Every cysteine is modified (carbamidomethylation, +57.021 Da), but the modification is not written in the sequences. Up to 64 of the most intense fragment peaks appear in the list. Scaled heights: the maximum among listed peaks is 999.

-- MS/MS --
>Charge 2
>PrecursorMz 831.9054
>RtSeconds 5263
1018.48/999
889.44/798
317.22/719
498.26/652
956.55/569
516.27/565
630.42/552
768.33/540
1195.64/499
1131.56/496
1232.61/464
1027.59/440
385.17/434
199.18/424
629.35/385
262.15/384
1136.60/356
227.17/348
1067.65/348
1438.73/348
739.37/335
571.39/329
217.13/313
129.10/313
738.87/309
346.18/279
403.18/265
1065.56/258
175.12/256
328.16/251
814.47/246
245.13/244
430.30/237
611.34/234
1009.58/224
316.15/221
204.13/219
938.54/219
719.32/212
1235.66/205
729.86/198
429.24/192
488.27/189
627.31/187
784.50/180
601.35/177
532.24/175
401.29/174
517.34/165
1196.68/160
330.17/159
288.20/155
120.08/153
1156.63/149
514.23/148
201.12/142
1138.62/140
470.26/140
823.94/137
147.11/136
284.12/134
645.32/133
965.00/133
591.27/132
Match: ADPFTIEGLQDVDSR (99%)
Mods: none
Chemical formula: C71H111N19O27
Error: +3.9 ppm
Residues the ladder does not order: A1-D2, G8-Q10, D11-D13
Marked peaks: y9 1018.48, y8 889.44, y10 1131.56, y11 1232.61, y2 262.15, y13++ isotope 739.37, y13++ 738.87, int(PFT) 346.18, y1 175.12, int(PFT-H2O) 328.16, y13-H2O++ 729.86, b6-H2O 627.31, b5 532.24, immonium F 120.08, b5-H2O 514.23, b3 284.12, b6 645.32, y5 591.27

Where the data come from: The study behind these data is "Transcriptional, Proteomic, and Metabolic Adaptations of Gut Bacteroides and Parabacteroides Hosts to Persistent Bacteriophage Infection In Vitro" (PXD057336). Proteolysis: trypsin. Precursors were fragmented using HCD; instrument: Orbitrap Exploris 480.